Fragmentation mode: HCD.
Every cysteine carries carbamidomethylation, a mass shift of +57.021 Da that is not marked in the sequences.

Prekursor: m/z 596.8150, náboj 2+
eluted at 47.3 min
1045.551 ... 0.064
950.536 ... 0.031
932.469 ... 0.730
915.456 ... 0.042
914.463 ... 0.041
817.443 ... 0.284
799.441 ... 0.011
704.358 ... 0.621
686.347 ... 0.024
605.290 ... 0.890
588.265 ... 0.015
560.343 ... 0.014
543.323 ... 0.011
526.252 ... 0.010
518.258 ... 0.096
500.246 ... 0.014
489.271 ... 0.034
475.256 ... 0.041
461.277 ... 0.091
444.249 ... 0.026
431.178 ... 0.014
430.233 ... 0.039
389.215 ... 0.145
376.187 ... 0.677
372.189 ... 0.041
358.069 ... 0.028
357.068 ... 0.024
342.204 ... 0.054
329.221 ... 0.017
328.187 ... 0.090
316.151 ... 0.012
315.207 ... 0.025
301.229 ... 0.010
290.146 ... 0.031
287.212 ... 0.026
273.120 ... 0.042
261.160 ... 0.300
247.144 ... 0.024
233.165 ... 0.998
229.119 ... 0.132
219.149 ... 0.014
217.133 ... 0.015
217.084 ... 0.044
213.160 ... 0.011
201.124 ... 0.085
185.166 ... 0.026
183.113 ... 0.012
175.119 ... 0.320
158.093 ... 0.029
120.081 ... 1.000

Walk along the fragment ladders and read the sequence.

Precursor m/z 596.8150, charge 2+, neutral mass 1191.615 Da.

In the y series, reading runs from the C-terminus and begins at water plus a proton (19.018):
y1 175.119: +156.101 = R
y2 290.146: +115.027 = D
y3 389.215: +99.069 = V
y4 518.258: +129.043 = E
y5 605.290: +87.032 = S
y6 704.358: +99.068 = V
y7 817.443: +113.085 = L/I
y8 932.469: +115.026 = D
y9 1045.551: +113.082 = L/I
Going from the last y ion to the whole peptide (MH+): 147.07 = F

The b series is read from the N-terminus and starts from a proton (1.007):
b2 261.160: +260.153 = a gap, perhaps F + L/I
b3 376.187: +115.027 = D
b4 489.271: +113.084 = L/I

Record: peptide FLDLVSEVDR, matched; mass 1191.614 Da, calculated. Telling L from I takes more than these masses.

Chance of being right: 99%
Peaks accounted for: 120.081 -> immonium F, 158.093 -> y1-NH3, 175.119 -> y1, 185.166 -> internal LV-CO, 201.124 -> internal LD-CO, 213.160 -> internal LV, 217.084 -> internal SE, 229.119 -> internal LD, 233.165 -> a2, 261.160 -> b2, 273.120 -> y2-NH3, 290.146 -> y2, 316.151 -> internal VSE, 328.187 -> internal DLV, 342.204 -> internal LDL, 372.189 -> y3-NH3, 376.187 -> b3, 389.215 -> y3, 431.178 -> internal SEVD, 461.277 -> a4, 489.271 -> b4, 500.246 -> y4-H2O, 518.258 -> y4, 588.265 -> y5-NH3, 605.290 -> y5, 686.347 -> y6-H2O, 704.358 -> y6, 817.443 -> y7, 914.463 -> y8-H2O, 932.469 -> y8, 1045.551 -> y9